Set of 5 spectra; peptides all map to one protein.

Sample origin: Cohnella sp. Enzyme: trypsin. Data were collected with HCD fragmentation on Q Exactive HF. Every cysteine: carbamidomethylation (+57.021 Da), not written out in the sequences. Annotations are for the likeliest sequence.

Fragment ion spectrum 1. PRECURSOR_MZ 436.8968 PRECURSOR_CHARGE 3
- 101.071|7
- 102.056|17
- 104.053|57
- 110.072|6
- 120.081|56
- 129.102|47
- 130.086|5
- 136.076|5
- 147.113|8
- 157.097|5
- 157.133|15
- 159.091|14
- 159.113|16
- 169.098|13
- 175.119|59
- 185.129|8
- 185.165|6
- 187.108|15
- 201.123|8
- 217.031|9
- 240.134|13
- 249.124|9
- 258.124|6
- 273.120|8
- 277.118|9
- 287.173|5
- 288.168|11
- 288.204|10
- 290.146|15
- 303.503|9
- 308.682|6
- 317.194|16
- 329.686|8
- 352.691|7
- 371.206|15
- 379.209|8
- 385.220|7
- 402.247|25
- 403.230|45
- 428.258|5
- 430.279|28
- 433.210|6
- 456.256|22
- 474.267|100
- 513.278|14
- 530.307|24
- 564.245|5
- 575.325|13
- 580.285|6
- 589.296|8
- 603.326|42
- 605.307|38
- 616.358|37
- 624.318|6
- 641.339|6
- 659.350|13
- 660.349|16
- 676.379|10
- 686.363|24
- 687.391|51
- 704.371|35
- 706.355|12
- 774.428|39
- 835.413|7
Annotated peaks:
175.119,y1
290.146,y2
403.230,y3
474.267,y4
605.307,y5
706.355,y6
385.220,b3
456.256,b4
603.326,b5
704.371,b6
352.691,b6^2+
835.413,b7
273.120,y2-NH3
686.363,b6-H2O
428.258,a4
676.379,a6
157.133,int. AI-CO
185.129,int. AI
249.124,int. FT
104.053,Imm-M
120.081,Imm-F
Assignment: VRQ(deam)AFTMAIDR
Confidence: 85%
Other possibilities: another sequence or form (15%)

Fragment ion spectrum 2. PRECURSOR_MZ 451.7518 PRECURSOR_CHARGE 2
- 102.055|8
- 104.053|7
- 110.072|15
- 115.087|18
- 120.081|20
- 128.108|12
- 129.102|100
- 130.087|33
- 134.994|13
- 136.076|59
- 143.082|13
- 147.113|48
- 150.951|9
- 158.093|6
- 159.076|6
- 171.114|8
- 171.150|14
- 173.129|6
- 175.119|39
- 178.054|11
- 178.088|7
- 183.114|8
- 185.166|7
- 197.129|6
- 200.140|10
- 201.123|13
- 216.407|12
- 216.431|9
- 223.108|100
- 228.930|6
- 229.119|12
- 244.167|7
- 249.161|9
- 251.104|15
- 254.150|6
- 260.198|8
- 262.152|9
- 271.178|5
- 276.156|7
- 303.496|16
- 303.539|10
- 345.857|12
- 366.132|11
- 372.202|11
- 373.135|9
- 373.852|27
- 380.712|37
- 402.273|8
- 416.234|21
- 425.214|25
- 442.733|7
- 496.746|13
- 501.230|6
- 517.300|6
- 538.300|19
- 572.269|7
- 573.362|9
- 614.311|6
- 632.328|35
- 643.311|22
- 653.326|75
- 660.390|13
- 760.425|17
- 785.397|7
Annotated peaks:
147.113,y1
260.198,y2
402.273,y4
517.300,y5
632.328,y6
760.425,y7
380.712,y7^2+
416.234,y8^2+
143.082,b2
271.178,b3
501.230,b5
572.269,b6
643.311,b7
129.102,y1-H2O
130.087,y1-NH3
614.311,y6-H2O
372.202,y7-NH3^2+
254.150,b3-NH3
115.087,a2
373.135,int. DDAA
Assignment: AAKDDAAIK
Confidence: 99%

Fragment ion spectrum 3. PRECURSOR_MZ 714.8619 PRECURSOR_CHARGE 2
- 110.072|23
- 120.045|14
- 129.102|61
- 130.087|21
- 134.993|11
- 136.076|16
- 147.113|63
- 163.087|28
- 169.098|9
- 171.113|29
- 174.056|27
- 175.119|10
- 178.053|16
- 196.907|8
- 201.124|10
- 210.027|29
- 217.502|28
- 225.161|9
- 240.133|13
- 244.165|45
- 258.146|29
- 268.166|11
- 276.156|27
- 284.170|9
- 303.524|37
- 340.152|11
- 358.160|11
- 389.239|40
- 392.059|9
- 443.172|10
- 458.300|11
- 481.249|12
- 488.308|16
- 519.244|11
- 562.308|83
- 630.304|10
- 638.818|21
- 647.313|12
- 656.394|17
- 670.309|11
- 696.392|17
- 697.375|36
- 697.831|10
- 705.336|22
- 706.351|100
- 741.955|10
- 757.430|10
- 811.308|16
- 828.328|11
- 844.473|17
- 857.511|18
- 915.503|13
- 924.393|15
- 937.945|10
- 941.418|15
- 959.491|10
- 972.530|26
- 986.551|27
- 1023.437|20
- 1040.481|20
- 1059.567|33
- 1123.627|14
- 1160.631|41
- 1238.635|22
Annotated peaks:
147.113,y1
276.156,y2
389.239,y3
488.308,y4
857.511,y7
986.551,y8
562.308,y9^2+
1238.635,y10
443.172,b3
828.328,b6
941.418,b7
1040.481,b8
129.102,y1-H2O
130.087,y1-NH3
258.146,y2-H2O
811.308,b6-NH3
924.393,b7-NH3
163.087,a1
706.351,p-NH3^2+
110.072,Imm-H
Assignment: W(kyn)DHEQQLVLEK
Confidence: 90%

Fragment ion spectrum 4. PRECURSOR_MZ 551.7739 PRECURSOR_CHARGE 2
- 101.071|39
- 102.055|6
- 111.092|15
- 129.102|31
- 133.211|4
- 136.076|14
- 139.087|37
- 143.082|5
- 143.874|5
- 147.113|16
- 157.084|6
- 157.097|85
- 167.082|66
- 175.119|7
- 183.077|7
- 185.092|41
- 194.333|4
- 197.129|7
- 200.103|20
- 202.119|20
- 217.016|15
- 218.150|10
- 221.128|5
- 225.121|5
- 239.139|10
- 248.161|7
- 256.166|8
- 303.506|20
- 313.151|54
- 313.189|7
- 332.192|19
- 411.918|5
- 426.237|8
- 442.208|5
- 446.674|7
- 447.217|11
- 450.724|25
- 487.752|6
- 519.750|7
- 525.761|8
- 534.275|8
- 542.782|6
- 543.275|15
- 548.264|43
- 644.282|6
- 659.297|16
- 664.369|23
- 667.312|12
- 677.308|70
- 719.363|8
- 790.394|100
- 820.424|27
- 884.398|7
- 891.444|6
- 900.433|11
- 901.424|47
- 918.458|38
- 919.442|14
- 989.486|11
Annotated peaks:
147.113,y1
218.150,y2
332.192,y3
447.217,y4
548.264,y5
677.308,y6
790.394,y7
918.458,y8
989.486,y9
185.092,b2
313.151,b3
426.237,b4
129.102,y1-H2O
659.297,y6-H2O
900.433,y8-H2O
901.424,y8-NH3
450.724,y8-H2O^2+
167.082,b2-H2O
157.097,a2
200.103,int. AQ
313.189,int. AQL
101.071,Imm-Q
102.055,Imm-E
Assignment: (ac)-AAQLETDNAK
Confidence: 85%
Other possibilities: another sequence or form (15%)

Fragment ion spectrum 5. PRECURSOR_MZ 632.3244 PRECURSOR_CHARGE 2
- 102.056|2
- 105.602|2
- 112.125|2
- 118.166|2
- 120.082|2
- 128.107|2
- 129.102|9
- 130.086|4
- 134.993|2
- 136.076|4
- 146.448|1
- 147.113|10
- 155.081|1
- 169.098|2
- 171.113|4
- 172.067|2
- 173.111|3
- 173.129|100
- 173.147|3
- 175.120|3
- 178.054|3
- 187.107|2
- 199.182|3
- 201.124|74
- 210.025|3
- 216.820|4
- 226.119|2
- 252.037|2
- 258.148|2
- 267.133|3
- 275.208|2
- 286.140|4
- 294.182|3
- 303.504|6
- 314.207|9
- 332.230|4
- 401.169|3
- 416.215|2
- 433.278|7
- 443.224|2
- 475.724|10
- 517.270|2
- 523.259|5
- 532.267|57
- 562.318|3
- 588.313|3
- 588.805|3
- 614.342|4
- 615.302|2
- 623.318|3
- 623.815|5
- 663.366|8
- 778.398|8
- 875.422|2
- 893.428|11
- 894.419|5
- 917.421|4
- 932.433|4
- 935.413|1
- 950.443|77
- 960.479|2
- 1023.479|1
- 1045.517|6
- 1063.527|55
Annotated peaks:
147.113,y1
275.208,y2
332.230,y3
433.278,y4
562.318,y5
663.366,y6
778.398,y7
893.428,y8
950.443,y9
475.724,y9^2+
1063.527,y10
532.267,y10^2+
588.805,y11^2+
201.124,b2
314.207,b3
129.102,y1-H2O
130.086,y1-NH3
1045.517,y10-H2O
523.259,y10-H2O^2+
173.129,a2
623.318,p-H2O^2+
623.815,p-NH3^2+
171.113,int. IG
286.140,int. IGD
401.169,int. IGDD
416.215,int. ETGK
102.056,Imm-E
Assignment: SIIGDDTETGKK
Confidence: 99%

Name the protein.
Peptide ABC transporter substrate-binding protein (KB449_21935, A0ABT6TL90, Cohnella hashimotonis).

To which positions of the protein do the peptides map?
AAKDDAAIK (168-176), WDHEQQLVLEK (245-255), VRQAFTMAIDR (335-345), SIIGDDTETGKK (411-422), AAQLETDNAK (501-510).

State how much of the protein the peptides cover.
53 of 565 residues, which is 9%.